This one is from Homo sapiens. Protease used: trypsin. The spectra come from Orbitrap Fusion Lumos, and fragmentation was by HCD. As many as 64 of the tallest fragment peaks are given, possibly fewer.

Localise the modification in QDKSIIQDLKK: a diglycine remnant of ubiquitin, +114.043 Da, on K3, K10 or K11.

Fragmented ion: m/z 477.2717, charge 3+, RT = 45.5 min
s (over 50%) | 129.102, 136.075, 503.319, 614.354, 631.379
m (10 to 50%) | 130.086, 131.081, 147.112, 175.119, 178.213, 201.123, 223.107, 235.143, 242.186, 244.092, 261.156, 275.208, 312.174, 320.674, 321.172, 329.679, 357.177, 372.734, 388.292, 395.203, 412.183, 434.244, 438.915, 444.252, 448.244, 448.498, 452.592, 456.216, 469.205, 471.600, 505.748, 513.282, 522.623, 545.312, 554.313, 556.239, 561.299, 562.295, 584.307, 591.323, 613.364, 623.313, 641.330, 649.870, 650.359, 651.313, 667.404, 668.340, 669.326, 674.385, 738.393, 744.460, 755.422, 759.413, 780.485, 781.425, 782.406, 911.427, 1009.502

The site of modification is K3; the peptide is QDK(gg)SIIQDLKK. Checked against y4 at 503.319, y5 at 631.379 and y6 at 744.460: K3 fits, no fit for K10. K3, not K11, is consistent with y4 at 503.319, y5 at 631.379 and y6 at 744.460.

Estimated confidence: 99%
Peaks accounted for: 631.379 is y5; 129.102 is y1-18; 614.354 is y5-17; 503.319 is y4; 744.460 is y6; 669.326 is b5-17; 668.340 is b5-18; 275.208 is y2; 556.239 is b4-17; 357.177 is internal IQD; 613.364 is y5-18; 388.292 is y3; 147.112 is y1; 471.600 is precursor-17^3; 469.205 is b3-17; 244.092 is b2; 372.734 is y6^2; 130.086 is y1-17; 781.425 is b6-18; 782.406 is b6-17